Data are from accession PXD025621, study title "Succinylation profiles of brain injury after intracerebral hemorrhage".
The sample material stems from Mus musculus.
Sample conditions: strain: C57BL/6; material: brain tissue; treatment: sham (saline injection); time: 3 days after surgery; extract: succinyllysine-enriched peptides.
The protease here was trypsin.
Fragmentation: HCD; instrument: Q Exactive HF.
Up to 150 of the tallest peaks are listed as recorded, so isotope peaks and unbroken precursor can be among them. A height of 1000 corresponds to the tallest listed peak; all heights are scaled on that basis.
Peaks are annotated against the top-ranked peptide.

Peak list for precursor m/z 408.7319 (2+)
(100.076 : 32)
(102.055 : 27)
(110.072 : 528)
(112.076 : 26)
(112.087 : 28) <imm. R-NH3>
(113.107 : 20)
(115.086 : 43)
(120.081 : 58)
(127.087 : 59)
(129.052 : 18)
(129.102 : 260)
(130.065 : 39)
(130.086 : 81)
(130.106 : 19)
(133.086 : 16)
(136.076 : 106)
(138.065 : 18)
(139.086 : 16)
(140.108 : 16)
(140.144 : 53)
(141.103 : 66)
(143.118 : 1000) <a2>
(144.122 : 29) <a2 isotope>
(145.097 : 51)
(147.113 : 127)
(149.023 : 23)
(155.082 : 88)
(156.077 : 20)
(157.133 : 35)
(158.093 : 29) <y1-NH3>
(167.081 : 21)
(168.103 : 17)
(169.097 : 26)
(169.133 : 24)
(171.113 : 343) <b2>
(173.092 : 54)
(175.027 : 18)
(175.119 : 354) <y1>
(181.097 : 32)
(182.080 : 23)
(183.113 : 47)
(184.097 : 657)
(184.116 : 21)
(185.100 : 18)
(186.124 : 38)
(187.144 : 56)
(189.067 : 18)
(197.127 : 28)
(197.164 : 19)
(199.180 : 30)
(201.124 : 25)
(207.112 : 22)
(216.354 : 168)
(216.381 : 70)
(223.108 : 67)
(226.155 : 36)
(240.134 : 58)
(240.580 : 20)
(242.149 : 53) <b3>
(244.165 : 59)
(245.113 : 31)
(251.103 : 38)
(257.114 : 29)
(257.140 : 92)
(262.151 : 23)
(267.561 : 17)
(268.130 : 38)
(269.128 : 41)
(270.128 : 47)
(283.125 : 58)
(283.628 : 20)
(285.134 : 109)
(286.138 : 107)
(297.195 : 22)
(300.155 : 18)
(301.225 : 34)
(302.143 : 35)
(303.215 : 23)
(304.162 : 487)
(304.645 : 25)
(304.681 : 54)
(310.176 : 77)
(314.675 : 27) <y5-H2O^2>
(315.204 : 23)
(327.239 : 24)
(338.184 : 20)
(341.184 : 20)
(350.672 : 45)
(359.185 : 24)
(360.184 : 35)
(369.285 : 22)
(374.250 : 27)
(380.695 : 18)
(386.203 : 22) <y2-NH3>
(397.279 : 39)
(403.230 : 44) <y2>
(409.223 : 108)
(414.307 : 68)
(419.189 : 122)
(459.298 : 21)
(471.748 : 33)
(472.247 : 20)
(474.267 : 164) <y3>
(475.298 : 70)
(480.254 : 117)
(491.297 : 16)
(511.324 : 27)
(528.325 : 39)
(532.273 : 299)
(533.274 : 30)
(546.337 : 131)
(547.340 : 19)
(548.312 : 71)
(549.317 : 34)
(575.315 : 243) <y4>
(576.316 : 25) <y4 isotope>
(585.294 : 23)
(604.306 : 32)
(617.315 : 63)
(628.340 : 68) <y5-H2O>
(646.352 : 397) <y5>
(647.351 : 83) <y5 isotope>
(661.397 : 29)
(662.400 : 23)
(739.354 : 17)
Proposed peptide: GLATAK(succ)R - 0.90
Calculated monoisotopic mass: 815.4501 Da | Precursor mass error: -1.1 ppm | Cleavages seen: 5 of 6 | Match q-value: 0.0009 | Protein: 3-hydroxyacyl-CoA dehydrogenase type-2 (Hsd17b10, A2AFQ2) | Position in protein: 23-29 | Taxon: Mus musculus | Measured neutral mass: 815.449 Da | Specificity: one end was not made by the enzyme